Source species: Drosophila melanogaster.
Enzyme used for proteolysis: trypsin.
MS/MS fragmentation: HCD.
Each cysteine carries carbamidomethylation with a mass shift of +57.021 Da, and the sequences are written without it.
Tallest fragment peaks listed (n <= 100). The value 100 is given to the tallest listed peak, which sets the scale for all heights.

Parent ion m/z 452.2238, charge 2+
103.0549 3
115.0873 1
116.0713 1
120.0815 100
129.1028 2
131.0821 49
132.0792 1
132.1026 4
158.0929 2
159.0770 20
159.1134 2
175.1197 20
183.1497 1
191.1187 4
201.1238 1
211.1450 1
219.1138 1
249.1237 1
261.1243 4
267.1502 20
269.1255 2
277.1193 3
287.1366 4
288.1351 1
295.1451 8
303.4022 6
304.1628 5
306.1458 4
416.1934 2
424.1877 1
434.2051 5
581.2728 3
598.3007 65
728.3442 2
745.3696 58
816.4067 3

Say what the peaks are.
* 120.0815 = F immonium
* 131.0821 = a2
* 158.0929 = y1-NH3
* 159.0770 = b2
* 175.1197 = y1
* 191.1187 = internal-AF-CO
* 219.1138 = internal-AF
* 249.1237 = internal-FE-CO
* 267.1502 = internal-FF-CO
* 277.1193 = internal-FE
* 287.1366 = y2-NH3
* 288.1351 = b3-H2O
* 295.1451 = internal-FF
* 304.1628 = y2
* 306.1458 = b3
* 424.1877 = internal-FFE
* 434.2051 = y3-NH3
* 581.2728 = y4-NH3
* 598.3007 = y4
* 728.3442 = y5-NH3
* 745.3696 = y5
* 816.4067 = y6

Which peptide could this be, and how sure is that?
1. SAFFFER: 99%

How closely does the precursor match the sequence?
The error is +4.9 ppm relative to the theoretical m/z of 452.2216.

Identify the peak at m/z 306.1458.
At m/z 306.1458 the ion is b3, which denotes the first 3 residues (SAF), charge 1+.

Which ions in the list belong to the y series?
y1, y2, y4, y5 and y6.

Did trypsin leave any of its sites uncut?
Missed cleavages: none.